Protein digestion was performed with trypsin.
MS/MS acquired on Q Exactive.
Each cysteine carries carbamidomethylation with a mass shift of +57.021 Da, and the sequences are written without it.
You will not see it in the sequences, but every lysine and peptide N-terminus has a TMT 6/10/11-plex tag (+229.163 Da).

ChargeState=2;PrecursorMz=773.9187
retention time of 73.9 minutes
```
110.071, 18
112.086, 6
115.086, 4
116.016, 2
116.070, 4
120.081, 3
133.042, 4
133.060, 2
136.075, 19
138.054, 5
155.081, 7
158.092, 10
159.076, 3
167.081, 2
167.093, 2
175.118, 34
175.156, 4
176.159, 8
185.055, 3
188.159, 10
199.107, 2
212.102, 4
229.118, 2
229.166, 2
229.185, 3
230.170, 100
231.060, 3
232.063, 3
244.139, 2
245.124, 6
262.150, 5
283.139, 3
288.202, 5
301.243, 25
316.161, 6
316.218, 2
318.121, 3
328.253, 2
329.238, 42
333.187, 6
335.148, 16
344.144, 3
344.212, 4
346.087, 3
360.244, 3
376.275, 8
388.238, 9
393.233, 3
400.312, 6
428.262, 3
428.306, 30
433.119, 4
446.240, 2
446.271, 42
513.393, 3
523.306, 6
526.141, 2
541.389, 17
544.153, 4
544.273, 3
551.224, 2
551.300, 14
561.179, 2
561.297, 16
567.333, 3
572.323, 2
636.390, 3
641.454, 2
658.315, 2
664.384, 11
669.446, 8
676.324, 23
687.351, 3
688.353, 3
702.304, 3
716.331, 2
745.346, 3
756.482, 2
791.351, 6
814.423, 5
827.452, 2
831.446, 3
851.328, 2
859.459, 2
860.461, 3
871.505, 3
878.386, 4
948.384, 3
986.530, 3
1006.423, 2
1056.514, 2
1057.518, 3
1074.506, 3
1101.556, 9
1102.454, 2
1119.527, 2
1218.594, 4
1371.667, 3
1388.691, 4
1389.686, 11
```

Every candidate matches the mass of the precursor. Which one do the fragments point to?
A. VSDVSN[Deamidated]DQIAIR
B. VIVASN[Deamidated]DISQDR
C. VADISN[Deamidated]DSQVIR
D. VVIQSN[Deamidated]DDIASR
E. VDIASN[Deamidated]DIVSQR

VVIQSN[Deamidated]DDIASR, listed as D. The matched b and y ions number 4 for A, 4 for B, 4 for C, 18 for D and 3 for E.

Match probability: 0.99
Interpreted peaks:
175.118: y1
262.150: y2
333.187: y3
446.271: y4
561.297: y5
676.324: y6
791.351: y7
878.386: y8
1119.527: y10
1218.594: y11
329.238: b1
428.306: b2
541.389: b3
669.446: b4
756.482: b5
871.505: b6
986.530: b7
1101.556: b8
158.092: y1-17
244.139: y2-18
245.124: y2-17
316.161: y3-17
428.262: y4-18
544.273: y5-17
658.315: y6-18
301.243: a1
400.312: a2
513.393: a3
641.454: a4
159.076: int(AS)
229.118: int(DI)
231.060: int(N[Deamidated]D)
344.144: int(DDI)
346.087: int(N[Deamidated]DD)
433.119: int(SN[Deamidated]DD)
112.086: imm(R-17)
230.170: whole tag